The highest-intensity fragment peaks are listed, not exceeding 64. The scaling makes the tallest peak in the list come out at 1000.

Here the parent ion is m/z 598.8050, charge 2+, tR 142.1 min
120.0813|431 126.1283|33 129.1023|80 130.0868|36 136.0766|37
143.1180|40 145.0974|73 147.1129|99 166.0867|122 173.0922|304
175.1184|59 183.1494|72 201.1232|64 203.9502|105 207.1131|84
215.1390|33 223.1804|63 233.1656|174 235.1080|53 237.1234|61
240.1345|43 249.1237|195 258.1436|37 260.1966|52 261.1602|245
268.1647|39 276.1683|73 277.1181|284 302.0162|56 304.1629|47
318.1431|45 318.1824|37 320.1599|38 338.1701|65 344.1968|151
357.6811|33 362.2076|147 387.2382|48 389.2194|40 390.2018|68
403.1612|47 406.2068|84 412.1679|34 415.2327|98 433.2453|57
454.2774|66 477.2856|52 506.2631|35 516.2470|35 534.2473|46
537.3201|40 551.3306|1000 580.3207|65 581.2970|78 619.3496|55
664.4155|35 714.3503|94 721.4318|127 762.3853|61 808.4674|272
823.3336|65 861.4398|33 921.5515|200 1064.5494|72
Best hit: SFTVMLVDER
Est. probability: 0.90
PTMs: none
Error: +4.0 ppm
Cleavages seen: 5 of 9
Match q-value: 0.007
Source protein: Filamin-A-interacting protein 1 (FILIP1, Q7Z7B0)
Location: 503-512
Protein's organism: Homo sapiens
Observed mass: 1195.595 Da
Order not fixed by the main ion series: S1-F2, M5-D8
Fragment assignments:
- y(1), 175.1184
- y(2), 304.1629
- y(6), 762.3853
- y(7), 861.4398
- b(2), 235.1080
- b(3)-H2O, 318.1431
- a(2), 207.1131
- F immonium, 120.0813

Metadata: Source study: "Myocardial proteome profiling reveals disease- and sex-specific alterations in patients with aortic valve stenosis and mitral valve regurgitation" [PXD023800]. This one is from Homo sapiens. The sample was digested using trypsin. Which fragmentation method? HCD.